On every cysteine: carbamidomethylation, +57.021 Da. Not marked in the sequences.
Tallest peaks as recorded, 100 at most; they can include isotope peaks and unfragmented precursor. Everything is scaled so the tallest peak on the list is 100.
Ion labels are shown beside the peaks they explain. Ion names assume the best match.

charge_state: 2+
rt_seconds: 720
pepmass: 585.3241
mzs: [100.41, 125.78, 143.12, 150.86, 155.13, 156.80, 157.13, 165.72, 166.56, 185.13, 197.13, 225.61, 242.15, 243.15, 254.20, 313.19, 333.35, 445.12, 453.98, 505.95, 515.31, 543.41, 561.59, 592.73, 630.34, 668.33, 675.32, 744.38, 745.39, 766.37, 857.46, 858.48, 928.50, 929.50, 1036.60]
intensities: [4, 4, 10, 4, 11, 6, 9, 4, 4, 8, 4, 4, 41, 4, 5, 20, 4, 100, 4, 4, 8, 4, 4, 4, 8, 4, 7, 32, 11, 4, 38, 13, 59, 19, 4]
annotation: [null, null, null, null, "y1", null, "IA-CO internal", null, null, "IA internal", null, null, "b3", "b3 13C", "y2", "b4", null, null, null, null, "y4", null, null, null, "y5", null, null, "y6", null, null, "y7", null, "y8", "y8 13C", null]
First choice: AGIALNDNFVK[Label:13C(6)15N(2)] - 99%
PTMs: a heavy SILAC label on K11
Molecular formula: C46[13C]6H84N12[15N]2O16
Precursor error: +0.4 ppm
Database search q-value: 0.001
Protein: Glyceraldehyde-3-phosphate dehydrogenase A (gapA, P0A9B4)
Taxon: Escherichia coli
Neutral mass: 1168.634 Da
Residues whose order the peaks leave open: A1-I3, N8-F9

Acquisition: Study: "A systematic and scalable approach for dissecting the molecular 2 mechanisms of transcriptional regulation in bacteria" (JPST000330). The biological source of the sample is Escherichia coli. Protein digestion was performed with trypsin. Measured on LTQ Orbitrap Elite (HCD).